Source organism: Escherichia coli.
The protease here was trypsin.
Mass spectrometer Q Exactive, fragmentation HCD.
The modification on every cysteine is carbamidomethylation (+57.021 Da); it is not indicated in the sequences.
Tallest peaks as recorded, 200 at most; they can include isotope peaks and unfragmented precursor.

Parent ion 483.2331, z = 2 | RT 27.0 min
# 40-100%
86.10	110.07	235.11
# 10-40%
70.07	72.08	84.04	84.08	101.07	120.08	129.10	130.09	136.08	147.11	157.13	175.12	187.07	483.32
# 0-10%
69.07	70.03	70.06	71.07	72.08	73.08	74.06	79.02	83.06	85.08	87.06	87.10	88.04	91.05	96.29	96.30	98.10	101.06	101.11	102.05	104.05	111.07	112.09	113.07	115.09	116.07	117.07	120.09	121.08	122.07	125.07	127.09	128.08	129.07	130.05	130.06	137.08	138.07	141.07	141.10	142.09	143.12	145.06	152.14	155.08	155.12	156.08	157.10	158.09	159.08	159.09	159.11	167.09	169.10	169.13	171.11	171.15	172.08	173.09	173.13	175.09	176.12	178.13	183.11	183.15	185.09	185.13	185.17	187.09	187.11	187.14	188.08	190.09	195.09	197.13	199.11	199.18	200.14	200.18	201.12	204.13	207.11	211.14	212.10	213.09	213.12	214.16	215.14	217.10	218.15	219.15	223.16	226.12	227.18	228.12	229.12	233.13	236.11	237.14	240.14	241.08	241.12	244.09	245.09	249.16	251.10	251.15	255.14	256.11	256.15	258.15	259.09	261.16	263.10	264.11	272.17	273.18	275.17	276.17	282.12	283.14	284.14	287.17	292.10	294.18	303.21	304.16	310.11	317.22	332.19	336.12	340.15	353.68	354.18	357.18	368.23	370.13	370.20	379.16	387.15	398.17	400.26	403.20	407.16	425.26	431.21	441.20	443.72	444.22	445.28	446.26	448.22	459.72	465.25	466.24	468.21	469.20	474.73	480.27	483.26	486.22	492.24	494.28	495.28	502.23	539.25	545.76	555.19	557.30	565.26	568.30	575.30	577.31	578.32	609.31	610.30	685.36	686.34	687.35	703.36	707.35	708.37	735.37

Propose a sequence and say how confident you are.
DFQEEVAK - very high, 99%

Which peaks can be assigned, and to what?
72.08 is Imm-V | 73.08 is Imm-V 13C | 84.04 is Imm-E-H2O | 84.08 is Imm-K-NH3 | 85.08 is Imm-K-NH3 13C | 88.04 is a(1) | 101.07 is Imm-Q | 101.11 is Imm-K | 102.05 is Imm-E | 120.08 is Imm-F | 121.08 is Imm-F 13C | 129.10 is y(1)-H2O | 130.09 is y(1)-NH3 | 147.11 is y(1) | 200.14 is y(2)-H2O | 201.12 is y(2)-NH3 | 218.15 is y(2) | 219.15 is y(2) 13C | 235.11 is a(2) | 236.11 is a(2) 13C | 245.09 is b(2)-H2O | 263.10 is b(2) | 264.11 is b(2) 13C | 317.22 is y(3) | 387.15 is internal QEE | 446.26 is y(4) | 557.30 is y(5)-H2O | 575.30 is y(5) | 686.34 is y(6)-NH3 | 703.36 is y(6)

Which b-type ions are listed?
b2.

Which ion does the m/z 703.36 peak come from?
The peak at m/z 703.36 is assigned to y(6), which represents the last 6 residues (QEEVAK), charge 1+.